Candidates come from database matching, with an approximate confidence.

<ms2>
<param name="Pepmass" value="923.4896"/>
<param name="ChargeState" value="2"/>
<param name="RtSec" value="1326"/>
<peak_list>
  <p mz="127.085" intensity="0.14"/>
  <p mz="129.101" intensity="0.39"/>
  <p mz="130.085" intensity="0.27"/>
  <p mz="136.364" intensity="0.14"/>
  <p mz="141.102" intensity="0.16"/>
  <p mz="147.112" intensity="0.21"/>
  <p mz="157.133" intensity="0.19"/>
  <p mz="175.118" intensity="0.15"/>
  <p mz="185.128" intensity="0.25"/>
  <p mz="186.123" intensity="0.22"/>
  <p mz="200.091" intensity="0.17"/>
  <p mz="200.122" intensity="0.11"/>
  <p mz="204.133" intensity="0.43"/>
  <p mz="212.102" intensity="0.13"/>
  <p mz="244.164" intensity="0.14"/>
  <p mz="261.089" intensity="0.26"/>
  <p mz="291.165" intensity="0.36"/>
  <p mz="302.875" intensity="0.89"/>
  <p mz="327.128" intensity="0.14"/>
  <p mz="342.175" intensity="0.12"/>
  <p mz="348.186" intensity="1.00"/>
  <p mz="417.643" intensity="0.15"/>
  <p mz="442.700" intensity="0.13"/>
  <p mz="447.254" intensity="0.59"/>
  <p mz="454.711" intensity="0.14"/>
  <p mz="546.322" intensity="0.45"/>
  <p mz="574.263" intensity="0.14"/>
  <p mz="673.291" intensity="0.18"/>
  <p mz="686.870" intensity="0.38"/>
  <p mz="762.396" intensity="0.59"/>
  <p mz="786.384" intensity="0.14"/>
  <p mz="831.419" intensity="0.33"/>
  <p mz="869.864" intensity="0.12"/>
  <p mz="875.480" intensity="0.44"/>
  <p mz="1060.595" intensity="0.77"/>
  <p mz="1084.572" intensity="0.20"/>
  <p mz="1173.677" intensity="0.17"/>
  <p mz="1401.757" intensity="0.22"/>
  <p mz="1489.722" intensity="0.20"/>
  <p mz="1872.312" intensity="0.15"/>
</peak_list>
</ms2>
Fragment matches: 147.112 y1 +K; 204.133 y2 +G; 291.165 y3 +S; 348.186 y4 +G; 447.254 y5 +V; 546.322 y6 +V; 762.396 y8 +SE; 875.480 y9 +L; 1060.595 y10 +K[Carbamidomethyl]; 1173.677 y11 +I; 1401.757 y13 +NN; 831.419 y15(2+) +ME; 185.128 b2 +LA; 673.291 b6; 786.384 b7 +I; 1084.572 b9 +K[Carbamidomethyl]L; 129.101 y1-H2O; 130.085 y1-NH3; 186.123 y2-H2O; 157.133 a2; 261.089 int. ME; 342.175 int. NNI
Proposed sequence: LAMENNIK[Carbamidomethyl]LSEVVGSGK - 90%
Mods: carbamidomethylation on K8 | Molecular formula: C78H136N22O27S | Calculated monoisotopic mass: 1844.9666 Da | Explained intensity: 68% | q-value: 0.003 | Neutral mass: 1844.965 Da | Residues whose order the peaks leave open: L1-A2, M3-E4, S10-E11

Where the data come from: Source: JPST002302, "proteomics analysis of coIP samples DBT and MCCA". Sample: Mus musculus. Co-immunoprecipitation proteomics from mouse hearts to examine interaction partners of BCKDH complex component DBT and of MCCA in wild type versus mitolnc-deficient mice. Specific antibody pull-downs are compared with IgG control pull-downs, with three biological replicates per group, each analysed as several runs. Sample conditions: genotype: wild type; treatment: anti-DBT antibody pull-down. Digested with trypsin. Instrument: Q Exactive (fragmentation by HCD).